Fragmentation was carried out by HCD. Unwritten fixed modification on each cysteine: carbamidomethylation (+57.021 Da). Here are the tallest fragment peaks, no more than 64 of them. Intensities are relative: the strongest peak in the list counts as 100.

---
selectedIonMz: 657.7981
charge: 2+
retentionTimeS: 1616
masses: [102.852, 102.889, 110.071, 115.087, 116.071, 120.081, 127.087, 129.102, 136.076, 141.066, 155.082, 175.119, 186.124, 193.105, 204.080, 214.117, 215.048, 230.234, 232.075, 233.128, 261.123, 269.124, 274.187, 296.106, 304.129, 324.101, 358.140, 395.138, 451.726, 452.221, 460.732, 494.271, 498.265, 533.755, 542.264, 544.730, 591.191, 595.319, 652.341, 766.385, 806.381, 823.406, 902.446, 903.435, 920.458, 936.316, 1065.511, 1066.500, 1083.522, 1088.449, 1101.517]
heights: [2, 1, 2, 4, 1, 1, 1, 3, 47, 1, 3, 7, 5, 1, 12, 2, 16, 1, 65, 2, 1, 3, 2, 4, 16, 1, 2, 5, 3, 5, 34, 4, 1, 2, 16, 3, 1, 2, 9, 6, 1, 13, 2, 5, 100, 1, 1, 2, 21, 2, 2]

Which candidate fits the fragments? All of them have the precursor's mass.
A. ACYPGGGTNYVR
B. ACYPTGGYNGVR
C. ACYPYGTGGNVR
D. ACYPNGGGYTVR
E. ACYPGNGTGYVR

E
How many b and y ions does each candidate match? 11 for A, 9 for B, 9 for C, 11 for D and 13 for E.

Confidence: very strong
Assignments:
127.087 int PG-CO
136.076 immonium Y
155.082 int PG
175.119 y1
204.080 a2
232.075 b2
233.128 int YP-CO
261.123 int YP
269.124 int PGN
274.187 y2
296.106 int CY-CO
324.101 int CY
395.138 b3
451.726 y9-H2O++
452.221 y9-NH3++
460.732 y9++
494.271 y4
533.755 y10-NH3++
542.264 y10++
595.319 y5
652.341 y6
766.385 y7
806.381 y8-NH3
823.406 y8
902.446 y9-H2O
903.435 y9-NH3
920.458 y9
1065.511 y10-H2O
1066.500 y10-NH3
1083.522 y10